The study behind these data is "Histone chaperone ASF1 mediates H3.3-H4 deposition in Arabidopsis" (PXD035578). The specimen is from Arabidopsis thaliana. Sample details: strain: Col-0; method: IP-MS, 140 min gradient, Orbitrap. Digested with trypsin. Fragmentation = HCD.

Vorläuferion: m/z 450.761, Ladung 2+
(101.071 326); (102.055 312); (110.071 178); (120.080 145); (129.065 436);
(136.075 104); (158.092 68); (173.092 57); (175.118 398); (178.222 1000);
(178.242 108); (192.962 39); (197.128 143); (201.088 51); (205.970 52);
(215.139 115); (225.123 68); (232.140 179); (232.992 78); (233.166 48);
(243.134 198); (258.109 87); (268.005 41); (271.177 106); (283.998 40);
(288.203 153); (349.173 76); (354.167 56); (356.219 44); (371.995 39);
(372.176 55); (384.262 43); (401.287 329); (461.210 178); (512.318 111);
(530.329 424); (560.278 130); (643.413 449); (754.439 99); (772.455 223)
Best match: QEIEILR
How sure: 99%
PTMs: none; Theoretical neutral mass: 899.5076 Da; Intensity explained: 54%; Backbone bonds with an ion: 6 of 6; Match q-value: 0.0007; Measured neutral mass: 899.507 Da
Annotation:
101.071 → a1
102.055 → imm(E)
158.092 → y1-NH3
175.118 → y1
215.139 → internal-EI-CO
225.123 → internal-EI-H2O
243.134 → internal-EI
258.109 → b2
271.177 → y2-NH3
288.203 → y2
354.167 → b3-NH3
356.219 → internal-IEI
372.176 → internal-EIE
384.262 → y3-NH3
401.287 → y3
512.318 → y4-H2O
530.329 → y4
643.413 → y5
754.439 → y6-H2O
772.455 → y6